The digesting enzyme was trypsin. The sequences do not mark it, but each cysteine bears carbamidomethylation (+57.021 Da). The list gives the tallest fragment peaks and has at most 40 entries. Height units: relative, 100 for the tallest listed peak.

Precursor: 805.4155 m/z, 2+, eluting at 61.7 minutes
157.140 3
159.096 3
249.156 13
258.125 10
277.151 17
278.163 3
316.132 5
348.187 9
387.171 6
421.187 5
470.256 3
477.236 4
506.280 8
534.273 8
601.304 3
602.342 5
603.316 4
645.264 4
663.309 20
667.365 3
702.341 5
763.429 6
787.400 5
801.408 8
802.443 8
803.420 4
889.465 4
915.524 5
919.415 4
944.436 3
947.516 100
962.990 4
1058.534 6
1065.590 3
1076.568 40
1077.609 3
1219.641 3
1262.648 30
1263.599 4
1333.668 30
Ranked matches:
* LYAWEPSFLEQVK: probable
PTMs: none
Monoisotopic mass: 1608.8188 Da
Intensity explained: 71%
Bonds covered: 5 of 12
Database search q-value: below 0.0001
Observed mass: 1608.816 Da
Matched peaks:
y6	763.429
y8 +PS	947.516
y9 +E	1076.568
y10 +W	1262.648
y11 +A	1333.668
b2 +LY	277.151
b3 +A	348.187
b4 +W	534.273
b5 +E	663.309
y9-H2O	1058.534
a2	249.156
internal-YAW	421.187
internal-LEQV	470.256
internal-PSFLEQ	702.341